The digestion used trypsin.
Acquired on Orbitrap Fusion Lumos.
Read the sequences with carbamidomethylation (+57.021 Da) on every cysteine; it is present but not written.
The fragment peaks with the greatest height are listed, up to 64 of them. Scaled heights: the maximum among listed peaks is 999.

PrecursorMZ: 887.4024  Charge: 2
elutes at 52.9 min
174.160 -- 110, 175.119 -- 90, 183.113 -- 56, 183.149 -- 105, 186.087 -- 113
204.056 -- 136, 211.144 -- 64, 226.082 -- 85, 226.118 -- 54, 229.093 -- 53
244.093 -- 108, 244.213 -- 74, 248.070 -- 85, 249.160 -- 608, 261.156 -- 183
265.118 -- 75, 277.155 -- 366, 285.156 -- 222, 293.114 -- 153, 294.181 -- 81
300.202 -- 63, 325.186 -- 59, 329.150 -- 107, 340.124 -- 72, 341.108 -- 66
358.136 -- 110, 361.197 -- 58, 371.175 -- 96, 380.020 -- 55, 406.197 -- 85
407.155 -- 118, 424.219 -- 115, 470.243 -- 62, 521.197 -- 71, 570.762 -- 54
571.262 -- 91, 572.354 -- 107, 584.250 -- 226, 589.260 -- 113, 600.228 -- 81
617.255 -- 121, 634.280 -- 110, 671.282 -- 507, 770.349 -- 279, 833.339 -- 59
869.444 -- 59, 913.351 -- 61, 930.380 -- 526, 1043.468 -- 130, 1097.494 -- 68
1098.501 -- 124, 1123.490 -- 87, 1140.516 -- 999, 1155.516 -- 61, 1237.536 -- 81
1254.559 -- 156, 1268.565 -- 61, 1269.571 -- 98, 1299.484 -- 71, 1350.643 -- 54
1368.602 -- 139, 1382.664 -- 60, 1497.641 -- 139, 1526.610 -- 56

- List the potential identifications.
  IYENNPICVSCYNK
Reliability: 0.99

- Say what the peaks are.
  [(261.156, "y2"), (424.219, "y3"), (584.250, "y4"), (671.282, "y5"), (770.349, "y6"), (930.380, "y7"), (1043.468, "y8"), (1140.516, "y9"), (570.762, "y9++"), (1254.559, "y10"), (1368.602, "y11"), (1497.641, "y12"), (277.155, "b2"), (406.197, "b3"), (634.280, "b5"), (913.351, "y7-NH3"), (1123.490, "y9-NH3"), (1237.536, "y10-NH3"), (617.255, "b5-NH3"), (249.160, "a2"), (183.149, "internal PI-CO"), (211.144, "internal PI"), (226.082, "internal EN-H2O"), (229.093, "internal NN"), (244.093, "internal EN"), (248.070, "internal SC"), (265.118, "internal YE-CO"), (293.114, "internal YE"), (325.186, "internal NPI"), (340.124, "internal ENN-H2O"), (358.136, "internal ENN"), (371.175, "internal PIC"), (407.155, "internal YEN"), (470.243, "internal PICV"), (521.197, "internal YENN")]

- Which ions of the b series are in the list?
  b2, b3 and b5.